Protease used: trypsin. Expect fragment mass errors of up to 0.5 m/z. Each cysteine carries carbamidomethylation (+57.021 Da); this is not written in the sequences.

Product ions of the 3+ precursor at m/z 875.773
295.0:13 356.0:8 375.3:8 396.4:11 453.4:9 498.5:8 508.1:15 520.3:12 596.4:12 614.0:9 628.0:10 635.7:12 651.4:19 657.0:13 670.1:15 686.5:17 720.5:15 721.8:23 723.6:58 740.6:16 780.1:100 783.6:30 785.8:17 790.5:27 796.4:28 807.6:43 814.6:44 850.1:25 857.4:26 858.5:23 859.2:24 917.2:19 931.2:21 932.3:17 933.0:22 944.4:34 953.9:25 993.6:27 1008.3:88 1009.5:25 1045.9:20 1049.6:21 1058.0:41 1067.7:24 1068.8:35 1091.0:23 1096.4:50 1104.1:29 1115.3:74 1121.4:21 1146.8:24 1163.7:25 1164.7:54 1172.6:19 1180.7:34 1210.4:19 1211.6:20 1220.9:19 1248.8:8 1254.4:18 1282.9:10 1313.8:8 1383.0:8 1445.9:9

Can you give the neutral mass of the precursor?
2624.297 Da, from (m/z − 1.00728) × 3.

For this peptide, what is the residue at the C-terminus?
It is arginine (R).

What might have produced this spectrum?
EIWQYFTVLPNIQSVGVMGDYR(+10.01)
Confidence: 0.99

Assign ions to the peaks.
y14++ (780.1) | y13++ (723.6) | y7 (807.6) | b9 (1180.7) | y9 (993.6) | y7-NH3 (790.5) | y17++ (953.9) | b9-NH3 (1163.7) | b8 (1067.7) | b8-H2O (1049.6) | y10 (1121.4) | y5 (651.4) | b5 (720.5) | y4 (520.3) | y13 (1445.9) | y21++ (1248.8)

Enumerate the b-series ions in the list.
b5, b8 and b9.

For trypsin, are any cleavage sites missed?
Count: 0.

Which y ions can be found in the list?
y4, y5, y7, y9, y10, y13, y14, y17 and y21.

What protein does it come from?
GMP synthase [glutamine-hydrolyzing] (guaA, A6QE71), residues 431 to 452.